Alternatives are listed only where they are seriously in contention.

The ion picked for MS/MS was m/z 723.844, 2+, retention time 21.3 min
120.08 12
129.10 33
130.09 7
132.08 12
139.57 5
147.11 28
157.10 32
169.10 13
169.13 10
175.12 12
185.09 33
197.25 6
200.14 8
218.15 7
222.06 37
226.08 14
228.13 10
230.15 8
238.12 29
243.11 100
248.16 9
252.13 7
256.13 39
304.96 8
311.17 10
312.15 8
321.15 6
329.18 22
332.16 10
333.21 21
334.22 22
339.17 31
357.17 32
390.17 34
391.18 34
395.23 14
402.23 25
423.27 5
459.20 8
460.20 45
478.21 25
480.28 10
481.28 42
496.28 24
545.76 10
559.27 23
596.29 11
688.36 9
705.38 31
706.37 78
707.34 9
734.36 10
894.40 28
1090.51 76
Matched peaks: y1-H2O (129.10); y1-NH3 (130.09); y1 (147.11); a2 (157.10); b2 (185.09); y2-H2O (200.14); y2 (218.15); a3 (228.13); b3-H2O (238.12); b3 (256.13); a4 (329.18); b4-H2O (339.17); b4 (357.17); y4 (402.23); y11 2+ (545.76); y8 (734.36); y9 (894.40); y11 (1090.51)
ID: SPATPVC[Carbamidomethyl]GSSTPSAK
Conf.: 99%
Modified residues: carbamidomethylation on C7; Molecular formula: C59H99N17O23S; Intensity explained: 39%; Backbone bonds with an ion: 8 of 14; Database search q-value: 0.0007; Protein's organism: Mus musculus

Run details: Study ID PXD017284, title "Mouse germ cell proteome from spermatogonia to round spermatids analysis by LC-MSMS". The biological material was derived from Mus musculus. The sample: material: male germ cells; fraction: fraction 2. The protease here was trypsin. Fragment spectra were generated by HCD and measured on Q Exactive HF.